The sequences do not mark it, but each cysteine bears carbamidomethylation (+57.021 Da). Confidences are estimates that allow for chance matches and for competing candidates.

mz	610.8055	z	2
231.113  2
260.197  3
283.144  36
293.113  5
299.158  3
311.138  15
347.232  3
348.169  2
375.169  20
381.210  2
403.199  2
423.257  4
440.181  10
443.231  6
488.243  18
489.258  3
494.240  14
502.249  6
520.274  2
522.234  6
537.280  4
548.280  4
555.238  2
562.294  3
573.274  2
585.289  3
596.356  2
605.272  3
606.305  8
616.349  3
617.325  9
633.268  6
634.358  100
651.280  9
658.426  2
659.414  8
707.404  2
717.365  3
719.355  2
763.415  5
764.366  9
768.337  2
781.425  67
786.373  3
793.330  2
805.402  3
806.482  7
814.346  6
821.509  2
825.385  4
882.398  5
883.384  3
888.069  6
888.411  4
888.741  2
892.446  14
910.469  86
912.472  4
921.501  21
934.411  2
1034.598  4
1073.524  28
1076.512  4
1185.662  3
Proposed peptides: {"FYEFPNYLK": "99%"}
Modifications: none
Calculated mass: 1219.5914 Da
Intensity explained: 64%
Bonds covered: 6 of 8
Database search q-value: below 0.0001
Measured neutral mass: 1219.596 Da
Order taken from the database: P5-N6, L8-K9
Peak identities: y2 = 260.197; y3 = 423.257; y5 = 634.358; y6 = 781.425; y7 = 910.469; y8 = 1073.524; b2 = 311.138; b3 = 440.181; y4-NH3 = 520.274; y5-NH3 = 617.325; y7-H2O = 892.446; a2 = 283.144; YE internal = 293.113; PNY internal = 375.169; FPNY internal = 522.234

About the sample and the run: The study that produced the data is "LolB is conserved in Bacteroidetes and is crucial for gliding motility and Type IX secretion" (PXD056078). organism=Flavobacterium johnsoniae. Peptides were produced with trypsin as the protease. MS instrument: timsTOF Pro.